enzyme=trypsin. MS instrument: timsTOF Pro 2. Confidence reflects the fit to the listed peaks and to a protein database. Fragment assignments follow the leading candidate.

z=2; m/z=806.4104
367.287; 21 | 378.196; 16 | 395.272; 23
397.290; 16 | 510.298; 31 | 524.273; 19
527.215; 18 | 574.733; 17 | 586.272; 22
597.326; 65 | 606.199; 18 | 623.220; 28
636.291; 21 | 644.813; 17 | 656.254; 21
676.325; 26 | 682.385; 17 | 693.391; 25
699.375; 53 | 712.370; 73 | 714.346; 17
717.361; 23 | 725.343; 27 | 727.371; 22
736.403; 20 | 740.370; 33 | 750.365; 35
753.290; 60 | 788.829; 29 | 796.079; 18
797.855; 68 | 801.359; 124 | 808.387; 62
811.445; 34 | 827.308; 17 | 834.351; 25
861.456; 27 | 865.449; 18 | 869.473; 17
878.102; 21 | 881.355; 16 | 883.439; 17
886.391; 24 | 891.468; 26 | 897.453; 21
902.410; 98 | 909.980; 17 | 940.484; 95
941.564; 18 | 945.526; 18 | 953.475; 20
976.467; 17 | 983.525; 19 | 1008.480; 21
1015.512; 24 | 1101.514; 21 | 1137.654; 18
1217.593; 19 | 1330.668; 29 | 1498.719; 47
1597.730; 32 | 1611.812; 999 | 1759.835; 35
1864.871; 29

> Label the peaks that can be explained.
  801.359 y7
  902.410 y8 +T
  1015.512 y9 +L
  1330.668 y12 +LDS
  1498.719 y14 +PA
  395.272 b4
  510.298 b5 +D
  597.326 b6 +S
  811.445 b8 +LT

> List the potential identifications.
1. IPALDSLTPANEDQK | 0.99

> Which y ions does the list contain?
y7, y8, y9, y12 and y14.

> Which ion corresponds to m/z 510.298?
The peak at m/z 510.298 comes from b5, that is, the first 5 residues (IPALD), charge 1+.

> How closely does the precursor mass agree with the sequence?
Since the calculated m/z is 806.4149, the error works out to -5.5 ppm.

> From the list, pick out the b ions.
b4, b5, b6 and b8.